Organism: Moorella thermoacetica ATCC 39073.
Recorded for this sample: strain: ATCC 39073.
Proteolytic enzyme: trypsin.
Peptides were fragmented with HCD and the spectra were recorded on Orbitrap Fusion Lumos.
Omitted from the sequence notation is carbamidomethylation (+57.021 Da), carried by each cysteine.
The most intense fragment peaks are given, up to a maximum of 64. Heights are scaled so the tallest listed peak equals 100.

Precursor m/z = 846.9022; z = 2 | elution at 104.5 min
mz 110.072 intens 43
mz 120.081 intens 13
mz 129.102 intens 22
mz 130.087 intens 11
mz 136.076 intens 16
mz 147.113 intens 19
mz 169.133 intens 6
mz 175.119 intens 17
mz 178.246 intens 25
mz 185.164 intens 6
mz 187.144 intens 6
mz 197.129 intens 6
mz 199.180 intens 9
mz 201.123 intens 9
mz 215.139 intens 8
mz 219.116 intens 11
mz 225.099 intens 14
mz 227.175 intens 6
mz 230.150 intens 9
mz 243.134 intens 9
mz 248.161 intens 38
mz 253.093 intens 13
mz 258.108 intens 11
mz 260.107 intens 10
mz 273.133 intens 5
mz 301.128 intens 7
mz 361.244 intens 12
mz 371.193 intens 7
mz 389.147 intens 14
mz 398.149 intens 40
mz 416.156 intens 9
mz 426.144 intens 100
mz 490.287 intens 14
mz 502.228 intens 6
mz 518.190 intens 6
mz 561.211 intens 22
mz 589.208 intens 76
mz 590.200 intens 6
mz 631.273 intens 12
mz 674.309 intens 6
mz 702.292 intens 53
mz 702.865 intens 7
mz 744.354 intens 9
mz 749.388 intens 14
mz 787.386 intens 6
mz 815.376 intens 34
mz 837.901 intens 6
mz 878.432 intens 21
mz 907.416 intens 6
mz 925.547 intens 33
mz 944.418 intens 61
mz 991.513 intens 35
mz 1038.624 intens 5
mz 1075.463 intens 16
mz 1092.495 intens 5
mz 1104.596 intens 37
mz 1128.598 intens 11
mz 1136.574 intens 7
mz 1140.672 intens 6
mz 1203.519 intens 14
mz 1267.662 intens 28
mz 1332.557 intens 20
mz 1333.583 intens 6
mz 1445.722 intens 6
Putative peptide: (+42.01)-MDHYILEMQEITK (prob. 0.99)
Modifications: acetylation on the N-terminus
Elemental formula: C74H117N17O24S2
Matched intensity: 81%
Bond coverage: 11 of 12
Protein: Xylose import ATP-binding protein XylG (xylG, Q2RGX2)
Position in protein: 1-13
Species: Moorella thermoacetica
Precursor neutral mass: 1691.790 Da
Identified fragments: immonium H = 110.072 | y1-18 = 129.102 | y1-17 = 130.087 | immonium Y = 136.076 | y1 = 147.113 | IT-28 internal = 187.144 | IT-18 internal = 197.129 | IL-28 internal = 199.180 | IT internal = 215.139 | DH-28 internal = 225.099 | IL internal = 227.175 | y2-18 = 230.150 | LE internal = 243.134 | y2 = 248.161 | DH internal = 253.093 | QE internal = 258.108 | MQ internal = 260.107 | HY-28 internal = 273.133 | HY internal = 301.128 | y3 = 361.244 | QEI internal = 371.193 | EMQ internal = 389.147 | a3 = 398.149 | DHY internal = 416.156 | b3 = 426.144 | y4 = 490.287 | EMQE internal = 518.190 | a4 = 561.211 | b4 = 589.208 | b5 = 702.292 | y11^2 = 702.865 | y6 = 749.388 | a6 = 787.386 | b6 = 815.376 | p-18^2 = 837.901 | y7 = 878.432 | b7 = 944.418 | y8 = 991.513 | b8 = 1075.463 | y9 = 1104.596 | b9 = 1203.519 | y10 = 1267.662 | b10 = 1332.557